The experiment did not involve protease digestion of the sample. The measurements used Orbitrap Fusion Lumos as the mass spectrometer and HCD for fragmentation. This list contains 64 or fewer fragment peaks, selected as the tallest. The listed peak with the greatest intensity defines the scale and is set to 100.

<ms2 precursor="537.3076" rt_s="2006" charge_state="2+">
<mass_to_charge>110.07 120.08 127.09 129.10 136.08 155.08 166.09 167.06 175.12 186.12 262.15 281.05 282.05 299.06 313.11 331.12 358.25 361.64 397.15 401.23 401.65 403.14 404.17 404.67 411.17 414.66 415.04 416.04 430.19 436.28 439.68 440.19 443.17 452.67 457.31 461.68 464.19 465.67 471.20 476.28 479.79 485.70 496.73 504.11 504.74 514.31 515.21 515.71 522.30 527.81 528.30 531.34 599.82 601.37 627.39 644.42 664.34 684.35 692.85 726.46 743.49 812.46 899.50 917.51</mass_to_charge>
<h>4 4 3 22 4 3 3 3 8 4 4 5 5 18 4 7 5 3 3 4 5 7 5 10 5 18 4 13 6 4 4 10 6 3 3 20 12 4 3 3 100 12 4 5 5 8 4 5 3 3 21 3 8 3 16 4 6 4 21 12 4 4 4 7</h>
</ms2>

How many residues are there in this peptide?
The peptide has 9 residues.

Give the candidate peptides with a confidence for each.
DSQVLIRSR (0.99)

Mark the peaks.
y1 175.12; y2 262.15; b3-18 313.11; b3 331.12; y3-17 401.23; b4 430.19; y7^2+ 436.28; y8^2+ 479.79; y4-17 514.31; p-18^2+ 528.30; y4 531.34; y5-17 627.39; y5 644.42; y6-17 726.46; y6 743.49; b7 812.46; b8 899.50

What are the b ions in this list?
b3, b4, b7 and b8.

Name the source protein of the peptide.
ER membrane protein complex subunit 3 (EMC3, Q9P0I2), residues 51 to 59.